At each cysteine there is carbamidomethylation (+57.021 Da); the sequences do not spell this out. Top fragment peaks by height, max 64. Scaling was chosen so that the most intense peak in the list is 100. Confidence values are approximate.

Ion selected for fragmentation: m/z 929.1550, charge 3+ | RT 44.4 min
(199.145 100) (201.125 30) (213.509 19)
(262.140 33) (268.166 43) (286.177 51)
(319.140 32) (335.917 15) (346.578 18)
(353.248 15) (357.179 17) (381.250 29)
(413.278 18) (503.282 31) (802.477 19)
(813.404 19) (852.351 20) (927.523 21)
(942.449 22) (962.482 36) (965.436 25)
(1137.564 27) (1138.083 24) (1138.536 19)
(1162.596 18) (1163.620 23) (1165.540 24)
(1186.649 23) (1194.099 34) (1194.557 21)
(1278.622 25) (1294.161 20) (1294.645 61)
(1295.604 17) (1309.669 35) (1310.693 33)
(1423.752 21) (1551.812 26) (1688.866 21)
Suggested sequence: VVSLLNEENVHEIFSICSLVQIDK (confidence 0.99)
PTMs: only the fixed ones
Molecular formula: C123H201N31O40S
Monoisotopic mass: 2784.4368 Da
Precursor error: +2.3 ppm
Explained intensity: 51%
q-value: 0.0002
Neutral mass: 2784.443 Da
Order not shown by the fragments: N6-V10, E12-I13, S15-C17, S18-V20, Q21-I22, D23-K24
Fragment assignments: 199.15 is b2, 286.18 is b3, 268.17 is b3-H2O, 1309.67 is y11, 1194.10 is y20 2+, 262.14 is y2, 503.28 is y4, 201.13 is SL internal, 381.25 is b4-H2O, 1137.56 is y19 2+, 1551.81 is y13, 1688.87 is y14, 1294.16 is y22 2+, 802.48 is y7, 413.28 is VSLL internal, 1162.60 is y10, 357.18 is LNE internal

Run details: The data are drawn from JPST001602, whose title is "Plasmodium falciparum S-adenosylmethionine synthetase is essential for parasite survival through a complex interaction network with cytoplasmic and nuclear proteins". Sample details: organism: Plasmodium falciparum; strain: NF54; extract: streptavidin pull-down of biotinylated proteins; method: nanoLC-MS/MS Orbitrap Exploris 480 DDA positive mode. Protease used: trypsin. Which fragmentation method? HCD.